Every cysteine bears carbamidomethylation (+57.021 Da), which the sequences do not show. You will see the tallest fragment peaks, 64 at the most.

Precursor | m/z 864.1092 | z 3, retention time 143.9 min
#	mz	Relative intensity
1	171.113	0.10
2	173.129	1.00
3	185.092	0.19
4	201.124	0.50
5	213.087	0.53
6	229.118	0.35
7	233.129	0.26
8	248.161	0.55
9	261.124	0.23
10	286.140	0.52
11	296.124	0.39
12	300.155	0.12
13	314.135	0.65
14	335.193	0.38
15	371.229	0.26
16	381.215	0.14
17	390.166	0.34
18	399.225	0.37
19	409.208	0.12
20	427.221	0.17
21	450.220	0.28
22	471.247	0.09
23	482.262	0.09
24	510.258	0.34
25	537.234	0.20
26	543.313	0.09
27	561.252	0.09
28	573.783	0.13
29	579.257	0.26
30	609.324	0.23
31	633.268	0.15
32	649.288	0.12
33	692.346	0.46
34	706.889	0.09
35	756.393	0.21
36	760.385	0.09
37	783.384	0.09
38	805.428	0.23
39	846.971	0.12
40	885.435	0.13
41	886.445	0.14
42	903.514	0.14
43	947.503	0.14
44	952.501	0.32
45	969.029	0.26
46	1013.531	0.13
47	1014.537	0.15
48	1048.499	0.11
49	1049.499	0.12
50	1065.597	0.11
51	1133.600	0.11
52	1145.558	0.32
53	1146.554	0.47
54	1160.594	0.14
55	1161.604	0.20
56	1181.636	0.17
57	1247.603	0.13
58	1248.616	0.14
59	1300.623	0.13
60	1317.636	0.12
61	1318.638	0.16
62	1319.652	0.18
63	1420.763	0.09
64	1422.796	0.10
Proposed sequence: VEGIISNSVNFIATPYEFVFDTK, 99%
PTMs: none
Monoisotopic mass: 2589.3003 Da
Precursor error: +2.1 ppm
Intensity explained: 42%
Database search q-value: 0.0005
From protein: Apolipoprotein B-100 (LOC106571178, A0A1S3M854)
Position in protein: 2531-2553
Taxon: Salmo salar
Measured neutral mass: 2589.306 Da
Order not shown by the fragments: V1-E2, I5-N10, A13-T14, F20-D21, T22-K23
Fragment matches: 201.12 -> a2 | 229.12 -> b2 | 248.16 -> y2 | 286.14 -> b3 | 300.16 -> int(EGI) | 371.23 -> a4 | 381.22 -> b4-H2O | 390.17 -> int(PYE) | 399.23 -> b4 | 510.26 -> y4 | 537.23 -> int(PYEF) | 609.32 -> y5 | 756.39 -> y6 | 783.38 -> b8-NH3 | 885.44 -> y7 | 886.45 -> y7 M+1 | 1013.53 -> b10 | 1014.54 -> b10 M+1 | 1048.50 -> y8 | 1049.50 -> y8 M+1 | 1145.56 -> y9 | 1160.59 -> b11 | 1161.60 -> b11 M+1 | 1317.64 -> y11 | 1318.64 -> y11 M+1 | 1319.65 -> y11 M+2

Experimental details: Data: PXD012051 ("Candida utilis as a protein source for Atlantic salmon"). In terms of species, the sample is from Salmo salar. Sample conditions: material: blood plasma. Proteins were digested with trypsin. The mass spectrometer was Q Exactive.